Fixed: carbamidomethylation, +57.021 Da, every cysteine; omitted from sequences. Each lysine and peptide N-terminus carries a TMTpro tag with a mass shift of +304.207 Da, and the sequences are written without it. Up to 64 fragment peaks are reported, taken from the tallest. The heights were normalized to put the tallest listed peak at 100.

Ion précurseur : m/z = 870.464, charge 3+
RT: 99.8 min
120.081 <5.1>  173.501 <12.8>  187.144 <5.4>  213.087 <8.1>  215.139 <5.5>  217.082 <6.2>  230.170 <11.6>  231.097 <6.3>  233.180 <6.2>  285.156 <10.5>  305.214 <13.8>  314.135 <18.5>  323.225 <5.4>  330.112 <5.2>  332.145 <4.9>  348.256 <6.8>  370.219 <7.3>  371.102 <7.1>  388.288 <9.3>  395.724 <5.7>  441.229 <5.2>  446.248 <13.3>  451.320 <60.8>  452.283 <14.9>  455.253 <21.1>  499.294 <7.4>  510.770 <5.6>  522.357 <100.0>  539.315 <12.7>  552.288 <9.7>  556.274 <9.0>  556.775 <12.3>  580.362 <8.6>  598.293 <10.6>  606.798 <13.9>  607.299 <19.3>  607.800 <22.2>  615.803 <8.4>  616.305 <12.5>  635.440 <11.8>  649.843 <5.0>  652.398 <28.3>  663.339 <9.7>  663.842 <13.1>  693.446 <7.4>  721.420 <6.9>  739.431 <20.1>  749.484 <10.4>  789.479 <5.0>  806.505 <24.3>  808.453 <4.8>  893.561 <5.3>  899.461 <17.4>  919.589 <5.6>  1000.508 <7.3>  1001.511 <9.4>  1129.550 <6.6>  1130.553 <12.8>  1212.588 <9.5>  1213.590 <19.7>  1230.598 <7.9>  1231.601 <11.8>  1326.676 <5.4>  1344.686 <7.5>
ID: FSLSCTETLMSELGNIAK
Estimated confidence: 99%
Modifications: only the fixed ones | Elemental formula: C101[13C]14H191N23[15N]4O36S2 | Backbone bonds with an ion: 14 of 17 | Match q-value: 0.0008 | From protein: Guanine deaminase (Gda, Q9WTT6) | Location: 214-231 | Species: Rattus norvegicus | Measured neutral mass: 2608.370 Da
Annotated peaks:
y2 522.36
y1 451.32
b3 652.40
y5 806.51
b4 739.43
int(TET-H2O) 314.14
b5 899.46
b1 452.28
whole tag 305.21
b2 539.32
y3 635.44
b8 isotope 1231.60
int(LGN) 285.16
y4 749.48
b8-H2O 1212.59
int(TE-H2O) 213.09
b8 1230.60
b6 1000.51
b4-H2O 721.42
b7 1129.55
int(TE) 231.10
int(SE) 217.08
y6 919.59
int(TL) 215.14
int(TL-CO) 187.14
imm. F 120.08
y5-NH3 789.48
int(TET) 332.15

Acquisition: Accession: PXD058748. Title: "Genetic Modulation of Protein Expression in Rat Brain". The sample originates from Rattus norvegicus. Whole brain lysed in urea, Lys-C and trypsin digestion, 11-plex or 16-plex TMT labelling, offline basic reversed-phase fractionation, acidic LC-MS/MS on Orbitrap Fusion. Conditions of this sample: material: whole brain. Enzyme: trypsin. Precursors were fragmented using HCD; instrument: Orbitrap Fusion.